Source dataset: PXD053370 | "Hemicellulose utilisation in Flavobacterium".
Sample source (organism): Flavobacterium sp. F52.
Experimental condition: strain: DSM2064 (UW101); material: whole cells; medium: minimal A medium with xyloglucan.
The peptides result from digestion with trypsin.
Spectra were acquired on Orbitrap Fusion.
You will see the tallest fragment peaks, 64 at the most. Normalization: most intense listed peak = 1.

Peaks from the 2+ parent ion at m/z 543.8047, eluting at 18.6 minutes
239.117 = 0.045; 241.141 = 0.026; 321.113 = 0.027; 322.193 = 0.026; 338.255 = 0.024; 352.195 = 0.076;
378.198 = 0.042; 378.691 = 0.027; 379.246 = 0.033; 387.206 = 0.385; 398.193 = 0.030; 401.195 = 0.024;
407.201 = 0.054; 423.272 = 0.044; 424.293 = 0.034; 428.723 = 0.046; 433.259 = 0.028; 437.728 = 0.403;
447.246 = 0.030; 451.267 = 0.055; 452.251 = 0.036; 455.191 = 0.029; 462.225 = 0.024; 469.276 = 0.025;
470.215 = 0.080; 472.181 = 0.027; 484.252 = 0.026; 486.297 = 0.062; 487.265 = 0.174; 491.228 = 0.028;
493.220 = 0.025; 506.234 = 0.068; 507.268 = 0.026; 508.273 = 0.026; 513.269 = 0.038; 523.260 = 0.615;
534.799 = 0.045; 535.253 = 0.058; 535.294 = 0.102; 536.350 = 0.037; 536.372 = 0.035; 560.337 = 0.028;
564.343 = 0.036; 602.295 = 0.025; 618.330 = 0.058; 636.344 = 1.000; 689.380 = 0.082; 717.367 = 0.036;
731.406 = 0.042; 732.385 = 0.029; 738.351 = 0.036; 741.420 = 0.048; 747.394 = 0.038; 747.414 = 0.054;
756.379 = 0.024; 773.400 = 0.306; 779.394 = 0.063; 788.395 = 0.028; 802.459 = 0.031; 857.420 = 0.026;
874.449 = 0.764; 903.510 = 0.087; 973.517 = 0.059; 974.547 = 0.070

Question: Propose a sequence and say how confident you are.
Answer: IVTHISNFR
Estimated probability: 99%

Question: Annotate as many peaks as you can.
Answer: 523.260 [y4]; 636.344 [y5]; 773.400 [y6]; 387.206 [y6^2]; 874.449 [y7]; 437.728 [y7^2]; 973.517 [y8]; 487.265 [y8^2]; 451.267 [b4]; 564.343 [b5]; 506.234 [y4-17]; 618.330 [y5-18]; 756.379 [y6-17]; 378.198 [y6-18^2]; 378.691 [y6-17^2]; 857.420 [y7-17]; 428.723 [y7-18^2]; 433.259 [b4-18]; 747.414 [b7-18]; 423.272 [a4]; 536.350 [a5]; 534.799 [precursor-18^2]; 535.294 [precursor-17^2]; 352.195 [int. THI]

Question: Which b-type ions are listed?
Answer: b4 and b5.

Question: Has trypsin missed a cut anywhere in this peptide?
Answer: None present.

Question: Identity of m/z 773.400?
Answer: The peak at m/z 773.400 belongs to y6, i.e. the last 6 residues (HISNFR), charge 1+.